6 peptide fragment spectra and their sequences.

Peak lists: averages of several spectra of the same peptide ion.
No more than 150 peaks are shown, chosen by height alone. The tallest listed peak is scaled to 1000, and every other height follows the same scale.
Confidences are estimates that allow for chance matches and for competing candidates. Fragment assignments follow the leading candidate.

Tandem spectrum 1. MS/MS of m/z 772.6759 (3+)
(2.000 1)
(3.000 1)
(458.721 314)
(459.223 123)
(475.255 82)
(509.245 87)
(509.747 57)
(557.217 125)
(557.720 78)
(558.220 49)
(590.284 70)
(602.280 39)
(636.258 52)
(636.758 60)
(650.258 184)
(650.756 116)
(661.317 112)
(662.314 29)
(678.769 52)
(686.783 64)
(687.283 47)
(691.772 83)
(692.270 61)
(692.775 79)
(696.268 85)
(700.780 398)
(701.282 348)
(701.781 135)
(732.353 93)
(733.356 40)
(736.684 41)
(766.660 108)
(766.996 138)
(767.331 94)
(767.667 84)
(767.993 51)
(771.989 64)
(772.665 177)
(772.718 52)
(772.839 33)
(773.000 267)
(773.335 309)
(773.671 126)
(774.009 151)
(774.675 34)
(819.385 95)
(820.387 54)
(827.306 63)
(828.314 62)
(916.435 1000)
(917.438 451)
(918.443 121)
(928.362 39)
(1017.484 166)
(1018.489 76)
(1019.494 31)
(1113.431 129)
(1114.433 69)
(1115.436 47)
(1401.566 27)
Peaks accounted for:
y5 475.26
y6 590.28
y7 661.32
y8 732.35
y9 819.39
y10 916.44
y10^2 458.72
y11 1017.48
y11^2 509.25
y12^2 602.28
b6 696.27
b7 827.31
b10 1113.43
b10^2 557.22
b11^2 650.26
b12^2 700.78
b12-H2O^2 691.77
precursor-H2O^3 766.66
precursor^3 772.67
y10^2 iso1 459.22
y11^2 iso1 509.75
b10^2 iso1 557.72
b10^2 iso2 558.22
b11^2 iso1 650.76
y7 iso1 662.31
b12-H2O^2 iso1 692.27
b12-H2O^2 iso2 692.78
b12^2 iso1 701.28
b12^2 iso2 701.78
y8 iso1 733.36
precursor-H2O^3 iso1 767.00
precursor-H2O^3 iso2 767.33
precursor-H2O^3 iso3 767.67
precursor^3 iso1 773.00
precursor^3 iso2 773.34
precursor^3 iso3 773.67
y9 iso1 820.39
b7 iso1 828.31
y10 iso1 917.44
y10 iso2 918.44
y11 iso1 1018.49
y11 iso2 1019.49
b10 iso1 1114.43
b10 iso2 1115.44
Peptide matches: {"PSC[Carbamidomethyl]HDVMTGQWTPSAADTAAGR": "secure, 99%"}
Bond coverage: 10 of 21

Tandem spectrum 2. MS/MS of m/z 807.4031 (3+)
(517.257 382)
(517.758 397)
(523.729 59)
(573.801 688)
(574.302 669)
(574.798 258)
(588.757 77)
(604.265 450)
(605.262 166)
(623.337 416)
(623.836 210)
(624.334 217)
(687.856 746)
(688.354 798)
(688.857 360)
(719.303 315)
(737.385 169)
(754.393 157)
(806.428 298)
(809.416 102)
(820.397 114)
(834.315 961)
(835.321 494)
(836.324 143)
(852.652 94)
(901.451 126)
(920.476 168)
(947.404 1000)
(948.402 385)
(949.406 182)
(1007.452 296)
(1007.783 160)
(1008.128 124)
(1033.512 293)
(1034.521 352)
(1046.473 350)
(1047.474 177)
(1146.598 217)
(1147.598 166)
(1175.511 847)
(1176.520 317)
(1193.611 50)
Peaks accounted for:
y5 604.27
y6 719.30
y7 834.32
y8 947.40
y9 1046.47
y9^2 523.73
y10 1175.51
b7 820.40
b9 1033.51
b9^2 517.26
b10 1146.60
b10^2 573.80
b11^2 623.34
b12^2 687.86
b13^2 737.39
b8-H2O 901.45
b9^2 iso1 517.76
b10^2 iso1 574.30
b10^2 iso2 574.80
y5 iso1 605.26
b11^2 iso1 623.84
b11^2 iso2 624.33
b12^2 iso1 688.35
b12^2 iso2 688.86
y7 iso1 835.32
y7 iso2 836.32
y8 iso1 948.40
y8 iso2 949.41
b9 iso1 1034.52
y9 iso1 1047.47
b10 iso1 1147.60
y10 iso1 1176.52
Peptide matches: {"MLNHPNIVNLVEVIDDPNMDK": "probable, 90%"}
Bond coverage: 9 of 20

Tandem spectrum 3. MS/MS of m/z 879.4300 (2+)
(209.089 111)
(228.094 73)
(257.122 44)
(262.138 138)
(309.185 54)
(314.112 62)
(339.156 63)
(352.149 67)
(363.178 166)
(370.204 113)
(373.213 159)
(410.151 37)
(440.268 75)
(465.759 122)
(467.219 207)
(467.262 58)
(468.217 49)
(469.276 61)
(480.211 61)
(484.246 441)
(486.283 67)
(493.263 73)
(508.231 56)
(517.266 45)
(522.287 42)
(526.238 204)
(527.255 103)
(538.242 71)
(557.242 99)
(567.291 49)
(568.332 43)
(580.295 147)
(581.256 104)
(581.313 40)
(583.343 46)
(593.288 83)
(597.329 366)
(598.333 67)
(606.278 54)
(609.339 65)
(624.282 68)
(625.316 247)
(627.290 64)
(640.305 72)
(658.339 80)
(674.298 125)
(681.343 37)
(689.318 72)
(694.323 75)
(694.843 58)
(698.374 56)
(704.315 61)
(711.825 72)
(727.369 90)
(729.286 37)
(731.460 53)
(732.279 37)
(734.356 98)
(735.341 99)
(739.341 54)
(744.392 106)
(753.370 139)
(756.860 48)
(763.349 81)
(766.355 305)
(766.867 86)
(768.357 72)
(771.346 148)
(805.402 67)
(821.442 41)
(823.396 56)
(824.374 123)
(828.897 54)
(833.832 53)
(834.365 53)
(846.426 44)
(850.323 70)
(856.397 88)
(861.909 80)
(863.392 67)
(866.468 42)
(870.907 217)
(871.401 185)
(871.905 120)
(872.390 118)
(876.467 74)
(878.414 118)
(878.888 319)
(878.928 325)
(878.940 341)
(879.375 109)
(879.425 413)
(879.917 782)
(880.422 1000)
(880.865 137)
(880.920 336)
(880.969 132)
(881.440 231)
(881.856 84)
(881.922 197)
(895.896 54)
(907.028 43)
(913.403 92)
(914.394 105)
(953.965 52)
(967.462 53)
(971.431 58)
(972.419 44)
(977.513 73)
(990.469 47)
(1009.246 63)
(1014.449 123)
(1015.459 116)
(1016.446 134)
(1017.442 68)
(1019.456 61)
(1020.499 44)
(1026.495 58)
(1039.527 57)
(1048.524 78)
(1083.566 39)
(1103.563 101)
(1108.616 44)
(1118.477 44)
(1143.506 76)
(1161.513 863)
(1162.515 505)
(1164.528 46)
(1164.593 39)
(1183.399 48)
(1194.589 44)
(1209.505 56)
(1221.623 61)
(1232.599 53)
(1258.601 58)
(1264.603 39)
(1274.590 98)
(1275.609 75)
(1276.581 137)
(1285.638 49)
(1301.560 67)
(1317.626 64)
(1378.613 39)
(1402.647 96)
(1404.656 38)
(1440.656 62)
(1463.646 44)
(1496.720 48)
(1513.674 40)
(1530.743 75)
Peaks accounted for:
y2 262.14
y3 363.18
y4 526.24
y5 625.32
y6 753.37
y7 913.40
y8 1014.45
y9 1161.51
y9^2 581.26
y10 1274.59
y11 1402.65
y12 1530.74
b4 484.25
b5 597.33
b6 744.39
b10 1232.60
b12 1496.72
y4-H2O 508.23
y6-H2O 735.34
y9-H2O 1143.51
y12-NH3 1513.67
y12-H2O^2 756.86
b3-NH3 339.16
b4-NH3 467.22
b5-NH3 580.30
b6-NH3 727.37
b11-NH3 1378.61
precursor-NH3^2 870.91
precursor^2 879.43
QQ internal 257.12
QQI internal 370.20
QQIF internal 517.27
b4-NH3 iso1 468.22
b5 iso1 598.33
precursor-NH3^2 iso1 871.40
precursor-NH3^2 iso2 871.91
precursor^2 iso1 879.92
precursor^2 iso2 880.42
precursor^2 iso3 880.92
y7 iso1 914.39
y8 iso1 1015.46
y8 iso2 1016.45
y8 iso3 1017.44
y9 iso1 1162.52
y10 iso1 1275.61
Peptide matches: {"LNQQIFTC[Carbamidomethyl]QVYTDK": "secure, 99%"}
Bond coverage: 11 of 13

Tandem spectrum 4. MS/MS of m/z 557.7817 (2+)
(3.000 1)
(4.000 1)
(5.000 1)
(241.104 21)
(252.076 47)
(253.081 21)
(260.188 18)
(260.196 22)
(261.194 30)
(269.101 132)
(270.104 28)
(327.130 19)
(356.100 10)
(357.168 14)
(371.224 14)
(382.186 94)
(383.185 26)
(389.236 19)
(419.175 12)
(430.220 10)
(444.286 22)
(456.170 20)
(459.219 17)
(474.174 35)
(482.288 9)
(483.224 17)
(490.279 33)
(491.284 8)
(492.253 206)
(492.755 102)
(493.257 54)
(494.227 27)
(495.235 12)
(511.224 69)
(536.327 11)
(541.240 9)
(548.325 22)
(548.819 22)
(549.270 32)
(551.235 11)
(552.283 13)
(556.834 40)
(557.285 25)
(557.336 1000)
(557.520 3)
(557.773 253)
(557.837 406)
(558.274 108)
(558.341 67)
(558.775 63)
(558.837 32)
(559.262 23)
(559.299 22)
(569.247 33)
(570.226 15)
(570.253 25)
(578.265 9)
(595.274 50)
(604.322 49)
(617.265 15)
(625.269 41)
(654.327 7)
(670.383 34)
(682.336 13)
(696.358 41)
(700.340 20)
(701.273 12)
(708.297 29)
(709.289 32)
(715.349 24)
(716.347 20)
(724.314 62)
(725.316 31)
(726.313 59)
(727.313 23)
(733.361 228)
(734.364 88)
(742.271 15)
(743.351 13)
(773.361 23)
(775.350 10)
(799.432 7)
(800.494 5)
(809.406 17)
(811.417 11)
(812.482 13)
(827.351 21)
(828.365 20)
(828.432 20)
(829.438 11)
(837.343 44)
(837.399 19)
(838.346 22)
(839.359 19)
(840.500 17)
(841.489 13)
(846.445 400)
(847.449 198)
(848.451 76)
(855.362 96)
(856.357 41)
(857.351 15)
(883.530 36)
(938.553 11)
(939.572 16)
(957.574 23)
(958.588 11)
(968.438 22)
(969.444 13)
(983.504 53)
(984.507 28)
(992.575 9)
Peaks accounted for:
y2 260.20
y3 389.24
y4 490.28
y5 604.32
y6 733.36
y7 846.45
y8 983.50
y8^2 492.25
b2 269.10
b3 382.19
b4 511.22
b5 625.27
b6 726.31
b7 855.36
b8 968.44
y3-H2O 371.22
y6-H2O 715.35
y7-H2O 828.43
b6-H2O 708.30
b6-NH3 709.29
b7-H2O 837.34
b7-H2O^2 419.18
a2 241.10
a4 483.22
a7 827.35
precursor-NH3^2 549.27
precursor^2 557.77
IEN internal 357.17
ENTE internal 474.17
HIEN internal 494.23
b2 iso1 270.10
b3 iso1 383.19
y4 iso1 491.28
y8^2 iso1 492.76
y8^2 iso2 493.26
HIEN internal iso1 495.24
precursor^2 iso1 558.27
precursor^2 iso2 558.78
y6-H2O iso1 716.35
b6 iso1 727.31
y6 iso1 734.36
a7 iso1 828.37
y7-H2O iso1 829.44
b7-H2O iso1 838.35
b7-H2O iso2 839.36
y7 iso1 847.45
y7 iso2 848.45
b7 iso1 856.36
b7 iso2 857.35
b8 iso1 969.44
y8 iso1 984.51
Peptide matches: {"MHIENTELK": "secure, 99%"}
Bond coverage: 8 of 8

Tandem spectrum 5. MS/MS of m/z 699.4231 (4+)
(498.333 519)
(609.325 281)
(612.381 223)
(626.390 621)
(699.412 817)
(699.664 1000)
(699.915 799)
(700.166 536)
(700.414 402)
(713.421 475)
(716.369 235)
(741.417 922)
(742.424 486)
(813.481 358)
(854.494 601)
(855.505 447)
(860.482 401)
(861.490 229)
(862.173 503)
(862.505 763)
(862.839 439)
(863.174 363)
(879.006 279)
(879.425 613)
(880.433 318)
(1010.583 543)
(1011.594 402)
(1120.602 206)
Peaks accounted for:
y4 498.33
y5 626.39
y6 741.42
y7 854.49
y9 1010.58
y24^3 862.17
b8 813.48
precursor^4 699.41
precursor^4 iso1 699.66
precursor^4 iso2 699.92
precursor^4 iso3 700.17
y6 iso1 742.42
y7 iso1 855.51
y24^3 iso1 862.51
y24^3 iso2 862.84
y24^3 iso3 863.17
y9 iso1 1011.59
Peptide matches: {"PLFGTLIALLHNGKPVIGVIDQPILR": "probable, 90%"}
Bond coverage: 7 of 25

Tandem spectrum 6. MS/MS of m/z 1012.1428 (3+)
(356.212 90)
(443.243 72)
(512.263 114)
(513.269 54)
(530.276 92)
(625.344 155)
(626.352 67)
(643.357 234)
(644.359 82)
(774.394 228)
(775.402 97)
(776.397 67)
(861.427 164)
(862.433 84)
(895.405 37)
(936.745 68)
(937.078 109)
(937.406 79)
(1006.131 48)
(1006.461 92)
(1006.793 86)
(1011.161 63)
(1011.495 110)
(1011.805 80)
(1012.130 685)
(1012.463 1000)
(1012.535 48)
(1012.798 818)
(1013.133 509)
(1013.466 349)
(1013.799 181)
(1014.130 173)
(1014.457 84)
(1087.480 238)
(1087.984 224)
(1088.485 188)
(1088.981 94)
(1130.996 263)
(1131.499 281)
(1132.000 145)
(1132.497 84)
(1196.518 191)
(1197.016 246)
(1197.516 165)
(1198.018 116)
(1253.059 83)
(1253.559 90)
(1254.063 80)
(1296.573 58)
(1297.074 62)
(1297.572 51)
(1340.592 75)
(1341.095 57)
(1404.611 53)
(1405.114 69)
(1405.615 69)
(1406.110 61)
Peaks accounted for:
y17^2 1087.48
y18^2 1131.00
y19^2 1196.52
y20^2 1253.06
y21^2 1296.57
y23^2 1404.61
y23^3 936.75
b3 356.21
b4 443.24
b5 530.28
b6 643.36
b7 774.39
b8 861.43
b5-H2O 512.26
b6-H2O 625.34
precursor-H2O^3 1006.13
precursor^3 1012.13
INWV internal 513.27
b6-H2O iso1 626.35
b6 iso1 644.36
b7 iso1 775.40
b7 iso2 776.40
b8 iso1 862.43
y23^3 iso1 937.08
y23^3 iso2 937.41
precursor-H2O^3 iso1 1006.46
precursor-H2O^3 iso2 1006.79
precursor^3 iso1 1012.46
precursor^3 iso2 1012.80
precursor^3 iso3 1013.13
y17^2 iso1 1087.98
y17^2 iso2 1088.49
y17^2 iso3 1088.98
y18^2 iso1 1131.50
y18^2 iso2 1132.00
y18^2 iso3 1132.50
y19^2 iso1 1197.02
y19^2 iso2 1197.52
y19^2 iso3 1198.02
y20^2 iso1 1253.56
y20^2 iso2 1254.06
y21^2 iso1 1297.07
y21^2 iso2 1297.57
y23^2 iso1 1405.11
y23^2 iso2 1405.62
y23^2 iso3 1406.11
Peptide matches: {"LIESSLMSPSEINWVNDYHEEVWEK": "probable, 90%"}
Bond coverage: 7 of 24

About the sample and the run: The sample was taken from Zea mays. For these spectra the fragmentation method was CID.